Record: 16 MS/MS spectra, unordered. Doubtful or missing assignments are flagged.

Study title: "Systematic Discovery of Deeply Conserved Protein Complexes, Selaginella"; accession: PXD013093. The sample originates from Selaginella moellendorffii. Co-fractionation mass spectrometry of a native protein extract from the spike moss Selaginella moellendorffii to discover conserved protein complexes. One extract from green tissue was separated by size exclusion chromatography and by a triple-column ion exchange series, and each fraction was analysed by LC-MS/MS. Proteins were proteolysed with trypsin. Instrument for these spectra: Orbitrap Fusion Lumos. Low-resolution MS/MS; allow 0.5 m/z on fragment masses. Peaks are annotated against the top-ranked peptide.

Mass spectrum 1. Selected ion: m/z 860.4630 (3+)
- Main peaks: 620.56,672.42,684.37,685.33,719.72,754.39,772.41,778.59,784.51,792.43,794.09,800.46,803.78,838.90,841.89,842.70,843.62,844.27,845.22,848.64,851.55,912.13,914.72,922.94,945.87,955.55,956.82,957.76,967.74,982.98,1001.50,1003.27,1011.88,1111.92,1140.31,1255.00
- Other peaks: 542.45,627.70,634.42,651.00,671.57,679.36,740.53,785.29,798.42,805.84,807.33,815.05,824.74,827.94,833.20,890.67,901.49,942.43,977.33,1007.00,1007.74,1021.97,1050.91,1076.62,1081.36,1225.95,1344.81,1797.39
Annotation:
ion	m/z
y6	542.45
y7	671.57
b6	679.36
b13++	719.72
y8	784.51
b15-H2O++	803.78
b18-H2O++	945.87
b21++	1111.92
b22++	1140.31
Peptide call: FPAISYADLFQLASVTAIELAGGPK
Conf.: 60%
Observed mass: 2578.367 Da

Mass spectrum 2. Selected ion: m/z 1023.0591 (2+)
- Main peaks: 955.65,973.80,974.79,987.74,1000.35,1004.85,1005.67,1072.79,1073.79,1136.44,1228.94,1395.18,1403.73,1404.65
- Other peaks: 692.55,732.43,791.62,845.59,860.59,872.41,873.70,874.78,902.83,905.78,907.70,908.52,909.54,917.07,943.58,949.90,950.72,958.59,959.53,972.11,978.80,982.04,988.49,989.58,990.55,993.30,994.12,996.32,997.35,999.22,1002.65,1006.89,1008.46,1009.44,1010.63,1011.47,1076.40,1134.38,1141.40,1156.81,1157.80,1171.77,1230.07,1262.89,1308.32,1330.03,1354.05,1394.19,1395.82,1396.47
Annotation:
ion	m/z
y6	692.55
y7	791.62
y16++	860.59
b9-H2O	955.65
b9 or y18++	973.80
y10	1072.79
y10 M+1	1073.79
y11	1171.77
y12	1228.94
y12 M+1	1230.07
y13	1330.03
b13	1354.05
Peptide call: VILQDFTGVPALVDLAAM[Oxidation]R
Conf.: 99%
Precursor mass error: +0.5 ppm
Bond coverage: 7 of 18
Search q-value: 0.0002
Observed mass: 2044.104 Da
Residues whose order the peaks leave open: V1-L3, Q4-F6, P10-L12, D14-R19

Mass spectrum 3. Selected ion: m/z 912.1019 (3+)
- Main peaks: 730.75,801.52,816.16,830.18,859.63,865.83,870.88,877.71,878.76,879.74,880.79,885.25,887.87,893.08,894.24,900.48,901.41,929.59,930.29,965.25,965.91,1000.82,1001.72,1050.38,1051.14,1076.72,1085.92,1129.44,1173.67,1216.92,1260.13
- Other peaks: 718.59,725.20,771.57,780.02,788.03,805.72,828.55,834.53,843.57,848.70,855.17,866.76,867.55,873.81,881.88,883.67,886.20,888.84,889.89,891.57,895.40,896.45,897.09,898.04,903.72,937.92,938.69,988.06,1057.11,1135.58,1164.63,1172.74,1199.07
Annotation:
ion	m/z
y25-NH3+++	718.59
y17++	801.52
y18++	830.18
y19++	865.83
y21++	929.59
y22++	965.25
y23++	1000.82
y24++	1050.38
y25++	1085.92
y26++	1129.44
y27++	1172.74
Peptide call: DTSSSSAVAAGAAGAAAGSNGPSTSKPAETR
Conf.: 90%
Precursor mass error: +1.4 ppm
Bond coverage: 10 of 30
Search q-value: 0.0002
From protein: Signal recognition particle subunit SRP72 (SELMODRAFT_166386, D8QYK3)
Observed mass: 2733.284 Da
Residues whose order the peaks leave open: D1-S4, G11-A12, A15-R31

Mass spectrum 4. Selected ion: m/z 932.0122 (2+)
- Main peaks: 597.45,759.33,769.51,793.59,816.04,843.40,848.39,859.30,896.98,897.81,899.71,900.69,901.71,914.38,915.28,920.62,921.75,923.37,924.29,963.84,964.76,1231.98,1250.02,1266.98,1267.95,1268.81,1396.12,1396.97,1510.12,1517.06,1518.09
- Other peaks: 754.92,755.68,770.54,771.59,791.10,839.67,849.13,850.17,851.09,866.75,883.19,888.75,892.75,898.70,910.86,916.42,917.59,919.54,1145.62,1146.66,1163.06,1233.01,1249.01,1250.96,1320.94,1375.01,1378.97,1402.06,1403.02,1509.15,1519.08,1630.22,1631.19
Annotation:
ion	m/z
b5	597.45
y15++	848.39
y16++	896.98
y9	900.69
y9 M+1	901.71
prec-H2O++	923.37
b8	963.84
b11	1231.98
b11 M+1	1233.01
y12	1266.98
y12 M+1	1267.95
y13-NH3	1378.97
y13	1396.12
y13 M+1	1396.97
b13	1402.06
b13 M+1	1403.02
y14	1509.15
b14	1517.06
b15	1630.22
b15 M+1	1631.19
Peptide call: APWLEPLRGPNGLDLSK
Conf.: 99%
Precursor mass error: +2.6 ppm
Bond coverage: 10 of 16
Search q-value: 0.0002
From protein: Photosystem II CP43 reaction center protein (psbC, C7B2K3)
Observed mass: 1862.010 Da
Residues whose order the peaks leave open: P6-R8, G9-N11, G12-L13, S16-K17

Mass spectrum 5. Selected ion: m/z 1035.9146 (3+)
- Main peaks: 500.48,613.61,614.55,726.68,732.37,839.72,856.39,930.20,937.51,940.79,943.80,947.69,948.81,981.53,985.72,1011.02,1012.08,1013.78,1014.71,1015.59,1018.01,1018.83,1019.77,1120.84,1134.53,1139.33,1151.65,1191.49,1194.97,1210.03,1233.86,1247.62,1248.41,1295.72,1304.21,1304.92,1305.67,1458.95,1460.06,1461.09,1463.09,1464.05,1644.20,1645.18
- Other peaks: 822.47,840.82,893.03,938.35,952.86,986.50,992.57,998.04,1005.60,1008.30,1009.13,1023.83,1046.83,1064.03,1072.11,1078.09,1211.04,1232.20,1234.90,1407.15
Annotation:
ion	m/z
y4	500.48
y5	613.61
y5 M+1	614.55
y6	726.68
y14++	732.37
y7	839.72
y7 M+1	840.82
y18++	937.51
y8	952.86
y9	1023.83
b9 or y10-H2O	1120.84
b21++	1134.53
y11	1210.03
y11 M+1	1211.04
b10	1233.86
b10 M+1	1234.90
b23++	1247.62
b24++	1304.21
y14	1463.09
y14 M+1	1464.05
b14	1644.20
b14 M+1	1645.18
Peptide call: VEEFKPYNILPLEAPGVADAIILLPEVR
Conf.: 90%
Precursor mass error: +1.9 ppm
Bond coverage: 9 of 27
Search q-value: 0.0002
Observed mass: 3104.722 Da
Residues whose order the peaks leave open: V1-L10, P11-A14, P15-V17, A18-D19, P25-R28

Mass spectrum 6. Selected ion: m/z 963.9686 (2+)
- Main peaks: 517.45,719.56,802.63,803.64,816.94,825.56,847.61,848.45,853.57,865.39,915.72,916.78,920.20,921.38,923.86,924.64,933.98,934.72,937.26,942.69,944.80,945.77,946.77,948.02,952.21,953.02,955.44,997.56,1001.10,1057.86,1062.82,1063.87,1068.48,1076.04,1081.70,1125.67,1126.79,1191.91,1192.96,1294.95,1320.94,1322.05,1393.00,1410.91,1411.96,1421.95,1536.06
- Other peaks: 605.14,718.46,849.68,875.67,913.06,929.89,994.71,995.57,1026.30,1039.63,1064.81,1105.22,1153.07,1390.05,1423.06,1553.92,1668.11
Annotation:
ion	m/z
y5	517.45
b6-H2O	718.46
b6-NH3	719.56
y8	802.63
b7-H2O	847.61
y9	915.72
y9 M+1	916.78
prec-H2O++	955.44
y10	1062.82
b9	1125.67
b9 M+1	1126.79
y11	1191.91
y11 M+1	1192.96
y12	1320.94
b12	1410.91
y13	1421.95
y13 M+1	1423.06
y14	1536.06
Peptide call: DYLNTEEFIDAVAADLK
Conf.: 99%
Precursor mass error: -1.7 ppm
Bond coverage: 8 of 16
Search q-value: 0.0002
Observed mass: 1925.923 Da
Residues whose order the peaks leave open: D1-L3, D10-V12, A13-K17

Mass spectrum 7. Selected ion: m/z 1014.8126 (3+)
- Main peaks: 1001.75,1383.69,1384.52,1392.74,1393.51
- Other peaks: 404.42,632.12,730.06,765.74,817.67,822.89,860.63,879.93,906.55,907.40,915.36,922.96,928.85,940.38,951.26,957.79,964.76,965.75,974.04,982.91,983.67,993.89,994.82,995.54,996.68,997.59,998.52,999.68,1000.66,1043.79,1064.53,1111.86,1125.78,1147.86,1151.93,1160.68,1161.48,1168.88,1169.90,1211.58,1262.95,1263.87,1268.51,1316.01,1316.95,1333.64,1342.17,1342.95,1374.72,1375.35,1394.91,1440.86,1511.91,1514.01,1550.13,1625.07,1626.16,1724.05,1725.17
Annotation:
ion	m/z
b14++	730.06
y9-NH3	940.38
b20++	1043.79
b22++	1160.68
Peptide call: GPLENLSDHLADPVANNAWAYATNFTPGS
Conf.: 90%
Precursor mass error: +0.1 ppm
Bond coverage: 3 of 28
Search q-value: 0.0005
Observed mass: 3041.416 Da
Residues whose order the peaks leave open: G1-V14, A15-A20, Y21-A22, T23-S29

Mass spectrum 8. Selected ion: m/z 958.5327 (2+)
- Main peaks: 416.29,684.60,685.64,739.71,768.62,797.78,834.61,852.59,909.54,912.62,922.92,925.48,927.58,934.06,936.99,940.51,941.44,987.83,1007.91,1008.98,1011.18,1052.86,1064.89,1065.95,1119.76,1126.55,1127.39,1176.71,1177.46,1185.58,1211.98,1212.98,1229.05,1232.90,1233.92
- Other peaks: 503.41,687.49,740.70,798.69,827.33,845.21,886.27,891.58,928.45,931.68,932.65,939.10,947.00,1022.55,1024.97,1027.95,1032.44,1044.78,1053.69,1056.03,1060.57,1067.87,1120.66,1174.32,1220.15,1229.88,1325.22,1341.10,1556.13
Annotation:
ion	m/z
y6	684.60
y6 M+1	685.64
b6-H2O	687.49
y7	797.78
y7 M+1	798.69
b7-H2O	834.61
b7	852.59
b8-H2O	891.58
b8	909.54
y9	1007.91
y9 M+1	1008.98
y10	1064.89
y10 M+1	1065.95
b10	1119.76
b10 M+1	1120.66
y11	1211.98
y11 M+1	1212.98
b11	1232.90
b11 M+1	1233.92
b14	1556.13
Peptide call: VM[Oxidation]SEEIFGPILPIISVR
Conf.: 90%
Precursor mass error: +1.0 ppm
Bond coverage: 6 of 16
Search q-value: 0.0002
Observed mass: 1915.051 Da
Residues whose order the peaks leave open: V1-I6, P9-I10, P12-I14, S15-R17

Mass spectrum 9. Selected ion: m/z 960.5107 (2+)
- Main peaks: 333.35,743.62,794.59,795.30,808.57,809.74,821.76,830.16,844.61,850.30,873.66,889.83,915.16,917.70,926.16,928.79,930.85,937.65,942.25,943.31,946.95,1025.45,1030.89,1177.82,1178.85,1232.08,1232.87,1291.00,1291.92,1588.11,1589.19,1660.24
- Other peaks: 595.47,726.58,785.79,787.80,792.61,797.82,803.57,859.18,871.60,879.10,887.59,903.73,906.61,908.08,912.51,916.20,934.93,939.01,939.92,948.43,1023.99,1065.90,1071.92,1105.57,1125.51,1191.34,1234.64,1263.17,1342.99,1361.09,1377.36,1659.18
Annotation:
ion	m/z
b3	333.35
b7-NH3	726.58
b7	743.62
y15++	794.59
y16++	830.16
b8-NH3	873.66
y17++	903.73
y9	917.70
y10	1030.89
y11	1177.82
y11 M+1	1178.85
y12	1291.00
y12 M+1	1291.92
b12-H2O	1342.99
y15	1588.11
y15 M+1	1589.19
y16	1659.18
Peptide call: NFAPSIIFIDEIDAIGGK
Conf.: 99%
Precursor mass error: +1.5 ppm
Bond coverage: 7 of 17
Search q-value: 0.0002
Observed mass: 1919.007 Da
Residues whose order the peaks leave open: P4-I6, D10-K18

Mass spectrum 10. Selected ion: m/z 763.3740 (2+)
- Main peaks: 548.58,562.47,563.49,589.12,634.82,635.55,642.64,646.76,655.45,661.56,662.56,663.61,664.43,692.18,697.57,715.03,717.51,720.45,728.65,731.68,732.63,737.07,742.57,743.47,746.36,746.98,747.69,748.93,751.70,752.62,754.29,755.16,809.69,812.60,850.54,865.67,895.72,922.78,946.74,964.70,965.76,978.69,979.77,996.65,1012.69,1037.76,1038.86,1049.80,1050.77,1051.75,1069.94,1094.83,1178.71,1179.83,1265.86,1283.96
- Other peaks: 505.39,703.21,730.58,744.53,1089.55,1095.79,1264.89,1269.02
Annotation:
ion	m/z
y4	505.39
b5	548.58
y5	562.47
y5 M+1	563.49
y12++	646.76
y6	661.56
b7	752.62
prec-H2O++	754.29
b8	865.67
b9-H2O	946.74
b9	964.70
b9 M+1	965.76
y9	978.69
y9 M+1	979.77
y10	1049.80
y10 M+1	1050.77
y11	1178.71
y11 M+1	1179.83
b12	1264.89
Peptide call: SFLEAGM[Oxidation]IVGGWDK
Conf.: 99%
Precursor mass error: +3.4 ppm
Bond coverage: 9 of 13
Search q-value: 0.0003
Observed mass: 1524.733 Da
Residues whose order the peaks leave open: S1-F2, G6-M7, G11-W12, D13-K14

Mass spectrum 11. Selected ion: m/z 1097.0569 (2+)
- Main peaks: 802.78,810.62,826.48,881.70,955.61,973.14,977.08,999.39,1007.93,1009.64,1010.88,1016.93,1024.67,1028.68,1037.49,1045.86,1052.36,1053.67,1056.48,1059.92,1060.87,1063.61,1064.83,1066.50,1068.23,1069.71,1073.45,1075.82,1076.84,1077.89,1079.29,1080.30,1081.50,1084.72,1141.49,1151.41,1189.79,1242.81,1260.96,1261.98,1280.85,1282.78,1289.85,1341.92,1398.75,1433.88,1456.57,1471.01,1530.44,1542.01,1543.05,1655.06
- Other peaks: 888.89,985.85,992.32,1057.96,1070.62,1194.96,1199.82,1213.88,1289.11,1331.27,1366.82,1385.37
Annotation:
ion	m/z
y6	810.62
y7	881.70
y9	1009.64
y12	1341.92
b15-NH3	1366.82
y13	1471.01
y14	1542.01
y14 M+1	1543.05
y15	1655.06
Peptide call: VSGPVVIAENM[Oxidation]AGAAMYELVR
Conf.: 90%
Precursor mass error: +1.0 ppm
Bond coverage: 7 of 20
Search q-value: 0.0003
From protein: V-type proton ATPase catalytic subunit A (SELMODRAFT_169650, D8RAI7)
Observed mass: 2192.099 Da
Residues whose order the peaks leave open: V1-V6, N10-A12, G13-A14, M16-R21

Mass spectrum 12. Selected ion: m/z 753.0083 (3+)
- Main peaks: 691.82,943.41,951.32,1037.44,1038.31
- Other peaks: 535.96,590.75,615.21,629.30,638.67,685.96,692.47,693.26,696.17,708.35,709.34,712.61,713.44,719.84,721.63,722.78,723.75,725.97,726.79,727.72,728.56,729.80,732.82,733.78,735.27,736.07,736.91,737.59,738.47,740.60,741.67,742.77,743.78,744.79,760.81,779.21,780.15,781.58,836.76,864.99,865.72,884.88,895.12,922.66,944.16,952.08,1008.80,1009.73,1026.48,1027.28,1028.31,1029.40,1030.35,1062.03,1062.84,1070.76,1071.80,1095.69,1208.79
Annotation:
ion	m/z
y16++	685.96
y17++	721.63
b23++	865.72
Peptide call: [Acetyl]-SSGDGGAGGGAAAAAGAGEGSATAPPSR
Conf.: 60%
Observed mass: 2256.003 Da

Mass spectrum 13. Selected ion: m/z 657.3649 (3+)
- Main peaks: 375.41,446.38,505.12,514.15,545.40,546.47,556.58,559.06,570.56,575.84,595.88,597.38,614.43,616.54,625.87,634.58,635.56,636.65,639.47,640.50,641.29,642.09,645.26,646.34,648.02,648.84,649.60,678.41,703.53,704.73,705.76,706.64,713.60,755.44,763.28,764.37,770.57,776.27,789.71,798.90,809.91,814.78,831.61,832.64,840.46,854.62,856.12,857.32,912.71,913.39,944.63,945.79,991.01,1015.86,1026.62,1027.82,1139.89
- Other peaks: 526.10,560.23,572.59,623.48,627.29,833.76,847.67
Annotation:
ion	m/z
y3	375.41
y4	446.38
b10++	514.15
y5	545.40
y11++	559.06
b11++	570.56
y6	616.54
b12++	634.58
y7	703.53
b14++	713.60
b7	755.44
b15++	763.28
b16-H2O++	789.71
y8	831.61
y8 M+1	832.64
b8	854.62
b17++	856.12
b18++	912.71
y9	944.63
y9 M+1	945.79
b10	1026.62
b11	1139.89
Peptide call: DKLPSDVVTAIQSAVADLK
Conf.: 99%
Precursor mass error: -0.2 ppm
Bond coverage: 11 of 18
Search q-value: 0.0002
Observed mass: 1969.073 Da
Residues whose order the peaks leave open: D1-V7, T9-A10

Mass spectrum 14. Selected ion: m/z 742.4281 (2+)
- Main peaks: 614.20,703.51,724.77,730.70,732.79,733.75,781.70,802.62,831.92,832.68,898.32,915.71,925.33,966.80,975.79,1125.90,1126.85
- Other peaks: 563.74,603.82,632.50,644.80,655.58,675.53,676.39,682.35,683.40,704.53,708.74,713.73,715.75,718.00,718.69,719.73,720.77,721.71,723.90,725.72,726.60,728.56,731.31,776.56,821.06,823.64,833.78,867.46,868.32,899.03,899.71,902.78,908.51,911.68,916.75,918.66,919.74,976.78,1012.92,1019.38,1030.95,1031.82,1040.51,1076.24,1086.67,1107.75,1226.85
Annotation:
ion	m/z
y12++	614.20
y6	632.50
y7	703.51
y7 M+1	704.53
prec-H2O++	733.75
b8	781.70
y8	802.62
y9	915.71
y9 M+1	916.75
y11	1125.90
y11 M+1	1126.85
y12	1226.85
Peptide call: TGVTPILVATDVAAR
Conf.: 90%
Precursor mass error: +0.7 ppm
Bond coverage: 6 of 14
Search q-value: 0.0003
Observed mass: 1482.842 Da
Residues whose order the peaks leave open: T1-V3, P5-I6, T10-R15

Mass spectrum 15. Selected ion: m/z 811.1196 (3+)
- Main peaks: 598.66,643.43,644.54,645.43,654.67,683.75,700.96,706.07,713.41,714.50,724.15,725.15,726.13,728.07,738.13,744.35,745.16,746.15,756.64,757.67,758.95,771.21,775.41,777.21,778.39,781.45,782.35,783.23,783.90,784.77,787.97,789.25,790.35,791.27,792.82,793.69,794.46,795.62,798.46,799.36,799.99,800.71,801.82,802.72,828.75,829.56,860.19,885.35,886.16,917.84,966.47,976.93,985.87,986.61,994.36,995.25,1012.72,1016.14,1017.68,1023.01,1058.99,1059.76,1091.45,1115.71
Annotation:
ion	m/z
y7	713.41
y14++	724.15
b14++	775.41
b16++	860.19
b17++	917.84
y19++ or b18++	966.47
y10	1012.72
y21++	1091.45
Peptide call: HIHLSLVANPSHLEAVDPVVVGK
Conf.: 90%
Precursor mass error: -0.6 ppm
Bond coverage: 6 of 22
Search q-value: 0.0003
Observed mass: 2430.337 Da
Residues whose order the peaks leave open: H1-I2, H3-N9, P10-L13, A15-V16, P18-K23

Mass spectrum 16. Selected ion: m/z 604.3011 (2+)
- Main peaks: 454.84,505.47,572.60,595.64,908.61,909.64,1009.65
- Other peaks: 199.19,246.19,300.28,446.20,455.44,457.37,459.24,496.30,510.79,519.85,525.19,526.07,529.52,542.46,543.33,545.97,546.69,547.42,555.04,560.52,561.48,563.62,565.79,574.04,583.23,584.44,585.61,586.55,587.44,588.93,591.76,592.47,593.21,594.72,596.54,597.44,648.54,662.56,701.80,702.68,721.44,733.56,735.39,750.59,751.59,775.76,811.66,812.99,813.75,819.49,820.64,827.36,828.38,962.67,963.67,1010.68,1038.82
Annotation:
ion	m/z
b2	199.19
y2	246.19
b3	300.28
y8++	454.84
y9++	505.47
b5-H2O	542.46
b5	560.52
y5	561.48
prec-H2O++	595.64
y6	648.54
y8	908.61
y8 M+1	909.64
b9	962.67
b9 M+1	963.67
y9	1009.65
y9 M+1	1010.68
Peptide call: VVTPYSAEDAR
Conf.: 99%
Precursor mass error: -0.3 ppm
Bond coverage: 5 of 10
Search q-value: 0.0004
Observed mass: 1206.588 Da
Residues whose order the peaks leave open: P4-Y5, A7-D9, A10-R11